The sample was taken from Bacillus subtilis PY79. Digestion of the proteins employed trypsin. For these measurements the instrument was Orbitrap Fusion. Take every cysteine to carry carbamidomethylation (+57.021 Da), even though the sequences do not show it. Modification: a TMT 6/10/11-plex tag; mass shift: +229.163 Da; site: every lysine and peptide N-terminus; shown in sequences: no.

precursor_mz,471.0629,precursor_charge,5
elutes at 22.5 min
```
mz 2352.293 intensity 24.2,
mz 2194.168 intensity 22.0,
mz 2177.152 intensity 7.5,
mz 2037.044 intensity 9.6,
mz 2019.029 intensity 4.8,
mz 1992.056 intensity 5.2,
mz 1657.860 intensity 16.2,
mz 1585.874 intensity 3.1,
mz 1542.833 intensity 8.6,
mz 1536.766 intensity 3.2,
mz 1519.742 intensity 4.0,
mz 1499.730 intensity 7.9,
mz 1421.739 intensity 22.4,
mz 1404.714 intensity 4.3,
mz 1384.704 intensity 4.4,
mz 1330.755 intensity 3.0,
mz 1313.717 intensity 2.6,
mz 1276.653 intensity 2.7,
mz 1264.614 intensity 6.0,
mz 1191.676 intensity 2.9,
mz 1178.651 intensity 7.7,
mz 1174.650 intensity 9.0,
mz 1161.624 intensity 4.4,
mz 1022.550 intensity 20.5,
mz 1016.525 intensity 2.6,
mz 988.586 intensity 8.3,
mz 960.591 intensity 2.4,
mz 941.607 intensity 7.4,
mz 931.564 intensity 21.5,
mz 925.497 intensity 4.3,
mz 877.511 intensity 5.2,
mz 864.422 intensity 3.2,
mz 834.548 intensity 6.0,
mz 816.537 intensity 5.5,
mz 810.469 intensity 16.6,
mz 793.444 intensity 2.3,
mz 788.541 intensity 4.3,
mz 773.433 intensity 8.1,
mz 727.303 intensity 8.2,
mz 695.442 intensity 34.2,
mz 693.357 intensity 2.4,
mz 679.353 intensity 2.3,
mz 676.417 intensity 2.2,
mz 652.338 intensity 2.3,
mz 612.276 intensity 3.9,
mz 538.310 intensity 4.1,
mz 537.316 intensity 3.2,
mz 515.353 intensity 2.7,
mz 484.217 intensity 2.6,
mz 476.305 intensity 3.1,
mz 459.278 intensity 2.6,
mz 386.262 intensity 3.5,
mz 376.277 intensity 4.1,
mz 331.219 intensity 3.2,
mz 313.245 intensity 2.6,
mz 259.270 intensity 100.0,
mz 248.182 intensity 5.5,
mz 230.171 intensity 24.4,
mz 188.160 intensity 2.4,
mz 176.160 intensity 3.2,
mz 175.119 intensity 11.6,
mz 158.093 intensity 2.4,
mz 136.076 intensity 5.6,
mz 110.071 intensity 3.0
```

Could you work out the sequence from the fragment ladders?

Since the precursor at m/z 471.0629 has charge 5+, its neutral mass is 2350.278 Da.

From a start of water plus a proton (19.018), the y ions read from the C-terminal end:
y1 175.119: +156.101 = R
y3 695.442: +520.323 = a mass that would fit K(+229.16) + Y
y4 810.469: +115.027 = D
y5 925.497: +115.028 = D
y6 1022.550: +97.053 = P
y7 1178.651: +156.101 = R
y(n) 1421.739: +243.088 = a mass that would fit D + Q, or E + N, or G + W
Mass difference, last y ion to MH+: 929.55 = a gap, left open

With a proton (1.007) as the starting point, the b ladder from the N-terminus reads:
b1 331.219: +330.212 = T with the terminal +229.16
b2 459.278: +128.059 = Q
b3 816.537: +357.259 = K(+229.16)

The complement of y 1421.739 lies 114.02 from b 816.537: N

Together the steps give TQKN[243.088 Da]RPDD[520.323 Da]R, with each open stretch written as its mass.

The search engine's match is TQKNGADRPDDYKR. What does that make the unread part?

243.088 Da is GAD, whose residues add up to 243.086.
520.323 Da is YK[TMT6plex], whose residues add up to 520.321.
Whole peptide: calculated 2350.296 Da, measured 2350.278.

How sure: probable
Ions assigned:
136.076,Imm-Y
158.093,y1-NH3
175.119,y1
230.171,whole tag
331.219,b1
459.278,b2
484.217,internal DRPD
515.353,y2-NH3
695.442,y3
788.541,a3
793.444,y4-NH3
810.469,y4
816.537,b3
925.497,y5
1022.550,y6
1161.624,y7-NH3
1178.651,y7
1276.653,y8-NH3
1404.714,y10-NH3
1421.739,y10